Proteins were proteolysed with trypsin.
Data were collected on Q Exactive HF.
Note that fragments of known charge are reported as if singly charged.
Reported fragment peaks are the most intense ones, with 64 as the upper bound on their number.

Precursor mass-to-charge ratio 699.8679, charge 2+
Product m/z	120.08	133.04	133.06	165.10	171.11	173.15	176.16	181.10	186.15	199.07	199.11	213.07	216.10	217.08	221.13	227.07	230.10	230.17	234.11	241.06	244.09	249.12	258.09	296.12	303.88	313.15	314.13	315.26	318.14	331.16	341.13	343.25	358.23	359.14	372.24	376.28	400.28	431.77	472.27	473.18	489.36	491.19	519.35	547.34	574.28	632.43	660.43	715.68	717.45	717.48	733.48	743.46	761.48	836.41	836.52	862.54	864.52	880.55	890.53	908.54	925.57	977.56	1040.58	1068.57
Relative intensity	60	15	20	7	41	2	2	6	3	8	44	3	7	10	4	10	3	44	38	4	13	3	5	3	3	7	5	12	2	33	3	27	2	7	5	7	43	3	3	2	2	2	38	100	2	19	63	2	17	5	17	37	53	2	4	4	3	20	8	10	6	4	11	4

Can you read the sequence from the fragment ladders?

Charge 2+ and m/z 699.8679 put the neutral mass of the precursor at 1397.721 Da.

We read the y series from the C-terminus, starting from water plus a proton (19.018):
y1 133.06: +114.04 = N
y2 234.11: +101.05 = T
y3 331.16: +97.05 = P
y4 491.19: +160.03 = C(+57.02)
MH+ minus the last y ion: 907.54 = a stretch that the mass alone does not identify

The b ladder begins at 1.007 (a proton) and is read from the N-terminus:
b1 343.25: +342.24 = L/I with the terminal +229.16
b2 400.28: +57.03 = G
b3 547.34: +147.06 = F
b4 660.43: +113.09 = L/I
b5 761.48: +101.05 = T
b6 908.54: +147.06 = F
b7 1068.57: +160.03 = C(+57.02)
From the last b ion to the whole peptide (MH+, less water): 312.15 = a stretch that the mass alone does not identify

The peptide matched here is [TMT6plex]-LGFLTFC[Carbamidomethyl]PTN; its mass is calculated as 1397.722 Da. The masses do not tell L from I, so that choice is not read from the ladders.

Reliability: confident, 99%
Fragment annotation: 133.06 = y1, 234.11 = y2, 331.16 = y3, 491.19 = y4, 343.25 = b1, 400.28 = b2, 547.34 = b3, 660.43 = b4, 761.48 = b5, 908.54 = b6, 1068.57 = b7, 216.10 = y2-H2O, 217.08 = y2-NH3, 313.15 = y3-H2O, 314.13 = y3-NH3, 473.18 = y4-H2O, 743.46 = b5-H2O, 890.53 = b6-H2O, 315.26 = a1, 519.35 = a3, 632.43 = a4, 733.48 = a5, 880.55 = a6, 1040.58 = a7, 171.11 = int. PT-CO, 181.10 = int. PT-H2O, 199.11 = int. PT, 221.13 = int. TF-CO, 230.10 = int. C[Carbamidomethyl]P-CO, 249.12 = int. TF, 258.09 = int. C[Carbamidomethyl]P, 341.13 = int. C[Carbamidomethyl]PT-H2O, 359.14 = int. C[Carbamidomethyl]PT, 120.08 = immonium F, 133.04 = immonium C(cam), 230.17 = intact tag